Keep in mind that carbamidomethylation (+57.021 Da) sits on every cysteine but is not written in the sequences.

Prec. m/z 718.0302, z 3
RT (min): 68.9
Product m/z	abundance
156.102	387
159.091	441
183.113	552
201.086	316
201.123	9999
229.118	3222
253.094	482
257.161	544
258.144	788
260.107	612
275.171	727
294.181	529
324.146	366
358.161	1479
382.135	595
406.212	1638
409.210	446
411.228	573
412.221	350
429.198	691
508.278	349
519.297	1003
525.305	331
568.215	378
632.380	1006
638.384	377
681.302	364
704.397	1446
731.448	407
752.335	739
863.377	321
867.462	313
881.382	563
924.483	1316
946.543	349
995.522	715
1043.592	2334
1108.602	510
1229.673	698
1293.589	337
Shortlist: {"DLEALEDHWPSQVLIMQK": "99%"}
Formula: C96H150N24O30S
Calculated mass: 2151.0670 Da
Matched intensity: 77%
Residues whose order the peaks leave open: D1-L2, L5-H8, S11-Q12, Q17-K18
Peak annotations: 159.091 = imm. W, 201.086 = int EA, 201.123 = a2, 229.118 = b2, 253.094 = int DH, 257.161 = y2-H2O, 258.144 = y2-NH3, 260.107 = int MQ, 275.171 = y2, 324.146 = int HW, 358.161 = b3, 382.135 = int EDH, 406.212 = y3, 412.221 = int PSQV, 429.198 = b4, 519.297 = y4, 525.305 = int PSQVL, 568.215 = int EDHW, 632.380 = y5, 638.384 = int PSQVLI, 731.448 = y6, 752.335 = b13-NH3^2, 946.543 = y8, 1043.592 = y9, 1229.673 = y10

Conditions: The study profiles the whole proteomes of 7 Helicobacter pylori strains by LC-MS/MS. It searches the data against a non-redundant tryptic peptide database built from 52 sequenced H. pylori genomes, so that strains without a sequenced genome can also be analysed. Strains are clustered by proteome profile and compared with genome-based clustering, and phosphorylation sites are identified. The sample: organism: Helicobacter pylori. Digestion of the proteins employed trypsin.